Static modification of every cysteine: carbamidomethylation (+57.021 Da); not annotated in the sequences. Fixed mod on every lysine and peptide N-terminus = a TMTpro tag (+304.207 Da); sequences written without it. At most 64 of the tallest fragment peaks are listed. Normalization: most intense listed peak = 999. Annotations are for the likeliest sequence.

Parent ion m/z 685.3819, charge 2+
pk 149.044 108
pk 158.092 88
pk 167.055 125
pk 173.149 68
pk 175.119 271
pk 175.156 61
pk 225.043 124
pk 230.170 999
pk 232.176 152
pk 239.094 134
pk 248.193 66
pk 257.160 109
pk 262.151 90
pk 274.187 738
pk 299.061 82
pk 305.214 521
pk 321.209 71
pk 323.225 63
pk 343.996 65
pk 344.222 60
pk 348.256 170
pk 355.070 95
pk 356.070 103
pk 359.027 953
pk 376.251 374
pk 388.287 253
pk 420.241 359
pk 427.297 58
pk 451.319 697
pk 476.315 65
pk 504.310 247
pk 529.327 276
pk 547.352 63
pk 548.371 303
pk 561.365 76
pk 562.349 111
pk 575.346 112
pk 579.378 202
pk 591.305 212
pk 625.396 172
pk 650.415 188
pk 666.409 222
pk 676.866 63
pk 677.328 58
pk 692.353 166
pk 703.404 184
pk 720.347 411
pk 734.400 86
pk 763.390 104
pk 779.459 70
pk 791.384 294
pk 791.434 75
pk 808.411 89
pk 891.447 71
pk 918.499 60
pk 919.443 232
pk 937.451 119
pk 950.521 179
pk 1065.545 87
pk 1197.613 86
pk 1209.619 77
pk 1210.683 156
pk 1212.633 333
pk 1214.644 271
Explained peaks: {"y1 +K": 451.319, "y2 +Q": 579.378, "y3 +A": 650.415, "y4 +E": 779.459, "y6 +GN": 950.521, "b1 +N[+0.9840]": 420.241, "b3 +GN": 591.305, "b4 +E": 720.347, "b5 +A": 791.384, "b6 +Q": 919.443, "y2-H2O": 561.365, "y2-NH3": 562.349, "a4": 692.353, "a5": 763.390, "a6": 891.447, "prec-NH3++": 676.866, "cleaved tag": 305.214}
Top hit: N[+0.9840]GNEAQK
How sure: 99%
Molecular formula: C45[13C]14H98N12[15N]4O20
Monoisotopic mass: 1368.7494 Da
Cleavages seen: 5 of 6
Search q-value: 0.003
From protein: Isovaleryl-CoA dehydrogenase, mitochondrial (Ivd, Q9JHI5)
Protein positions: 141-147
Taxon: Mus musculus
Residues the ladder does not order: G2-N3

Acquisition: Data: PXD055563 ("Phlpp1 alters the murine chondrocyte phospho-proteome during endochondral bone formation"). organism=Mus musculus. Sample details: material: chondrocytes; extract: total protein (unenriched); fraction: 05. For digestion, trypsin was used. Measurements were performed with Orbitrap Fusion Lumos as the instrument.